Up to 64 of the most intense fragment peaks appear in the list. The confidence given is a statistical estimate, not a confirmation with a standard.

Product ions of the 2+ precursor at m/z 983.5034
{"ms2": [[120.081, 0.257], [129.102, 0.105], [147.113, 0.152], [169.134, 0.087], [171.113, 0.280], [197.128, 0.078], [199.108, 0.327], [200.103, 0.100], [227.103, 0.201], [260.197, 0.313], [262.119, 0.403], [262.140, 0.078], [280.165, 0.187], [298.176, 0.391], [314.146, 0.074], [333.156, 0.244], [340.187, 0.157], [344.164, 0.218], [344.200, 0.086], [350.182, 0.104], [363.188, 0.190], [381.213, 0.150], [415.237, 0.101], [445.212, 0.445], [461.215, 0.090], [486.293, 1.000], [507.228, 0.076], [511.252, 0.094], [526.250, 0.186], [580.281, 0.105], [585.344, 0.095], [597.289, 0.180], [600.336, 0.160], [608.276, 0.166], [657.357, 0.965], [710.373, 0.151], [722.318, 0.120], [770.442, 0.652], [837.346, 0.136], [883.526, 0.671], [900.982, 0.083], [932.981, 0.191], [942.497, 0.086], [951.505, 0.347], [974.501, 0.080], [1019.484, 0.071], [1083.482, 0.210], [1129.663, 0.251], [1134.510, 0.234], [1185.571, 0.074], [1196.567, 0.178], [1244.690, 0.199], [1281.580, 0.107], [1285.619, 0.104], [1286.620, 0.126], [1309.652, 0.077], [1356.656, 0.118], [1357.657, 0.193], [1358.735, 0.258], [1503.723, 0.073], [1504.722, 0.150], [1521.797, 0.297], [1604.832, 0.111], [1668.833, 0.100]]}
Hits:
  TPVM[Oxidation]YNDFVIIGNPELK | 0.99
Modified residues: oxidation on M4
Share of listed intensity explained: 74%
From protein: ABC-type tungstate transport system, periplasmic binding protein (SMUL_2865, A0AA86AQK6)
Protein positions: 100-116
Protein's organism: Sulfurospirillum multivorans
Neutral mass: 1964.992 Da
Stretches of unproven order: F8-V9, P14-E15
Ions assigned: 120.08 -> F immonium, 129.10 -> y1-H2O, 147.11 -> y1, 169.13 -> int(PV-CO), 171.11 -> a2, 197.13 -> int(PV), 199.11 -> b2, 227.10 -> int(PE), 260.20 -> y2, 280.17 -> b3-H2O, 298.18 -> b3, 340.19 -> int(PEL), 344.16 -> int(PVM[Oxidation]), 381.21 -> b4-CH4SO, 445.21 -> b4, 486.29 -> y4, 507.23 -> int(PVM[Oxidation]Y), 580.28 -> a5, 600.34 -> y5, 608.28 -> b5, 657.36 -> y6, 722.32 -> b6, 770.44 -> y7, 837.35 -> b7, 883.53 -> y8, 900.98 -> y16-CH4SO²⁺, 932.98 -> y16²⁺, 951.51 -> prec-CH4SO²⁺, 974.50 -> prec-H2O²⁺, 1019.48 -> b9-CH4SO, 1083.48 -> b9, 1129.66 -> y10, 1196.57 -> b10, 1244.69 -> y11, 1309.65 -> b11, 1358.74 -> y12, 1521.80 -> y13, 1604.83 -> y14-CH4SO, 1668.83 -> y14
Another precursor seems to contribute: FNAQFATNEMVLAYTDK/2 at m/z 981.97, with 262.12 -> b2, 262.14 -> y2, 333.16 -> b3, 363.19 -> y3, 461.22 -> b4, 526.25 -> y4, 597.29 -> y5, 710.37 -> y6

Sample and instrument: Species in the dataset: Sulfurospirillum multivorans and Sulfurospirillum cavolei NBRC 109482. Sample details: material: cells; extract: crude extract, short SDS gel cleanup. The protease here was trypsin. Acquisition details: instrument Orbitrap Fusion, fragmentation HCD.